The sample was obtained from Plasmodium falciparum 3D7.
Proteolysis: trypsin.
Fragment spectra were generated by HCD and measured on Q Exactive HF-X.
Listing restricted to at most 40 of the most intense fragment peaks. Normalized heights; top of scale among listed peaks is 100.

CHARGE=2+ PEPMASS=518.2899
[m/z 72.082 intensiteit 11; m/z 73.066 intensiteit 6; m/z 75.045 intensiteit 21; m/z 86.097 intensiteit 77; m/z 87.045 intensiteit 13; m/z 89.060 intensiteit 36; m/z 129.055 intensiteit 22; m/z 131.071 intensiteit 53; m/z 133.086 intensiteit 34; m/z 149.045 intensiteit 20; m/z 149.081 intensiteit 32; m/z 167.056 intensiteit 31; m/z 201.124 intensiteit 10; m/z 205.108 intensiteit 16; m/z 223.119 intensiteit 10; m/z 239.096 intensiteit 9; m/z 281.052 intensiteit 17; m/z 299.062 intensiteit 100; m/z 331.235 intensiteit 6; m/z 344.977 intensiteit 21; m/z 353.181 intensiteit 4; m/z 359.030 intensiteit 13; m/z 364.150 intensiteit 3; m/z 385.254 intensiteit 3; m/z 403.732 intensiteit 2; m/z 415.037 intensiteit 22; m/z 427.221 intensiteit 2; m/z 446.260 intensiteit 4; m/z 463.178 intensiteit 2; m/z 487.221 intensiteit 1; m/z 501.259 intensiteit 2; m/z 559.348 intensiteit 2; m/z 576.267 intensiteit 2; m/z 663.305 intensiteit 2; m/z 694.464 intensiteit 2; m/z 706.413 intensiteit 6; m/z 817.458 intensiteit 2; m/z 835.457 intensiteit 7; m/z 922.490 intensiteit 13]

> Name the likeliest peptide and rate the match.
ISEFIDAIK
Probability: 0.99

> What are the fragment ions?
mz,ion
86.097,immonium L/I
922.490,y8
201.124,b2
835.457,y7
706.413,y6
331.235,y3
446.260,y4
559.348,y5

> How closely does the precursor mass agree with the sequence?
The computed m/z is 518.2897; the error is therefore +0.4 ppm.

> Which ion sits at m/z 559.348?
Identity of m/z 559.348: y5 - the last 5 residues (IDAIK), charge 1+.

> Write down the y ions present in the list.
y3, y4, y5, y6, y7 and y8.

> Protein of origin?
EF-hand calcium-binding domain-containing protein, putative (PF3D7_1463900, Q8IKJ8), residues 870 to 878.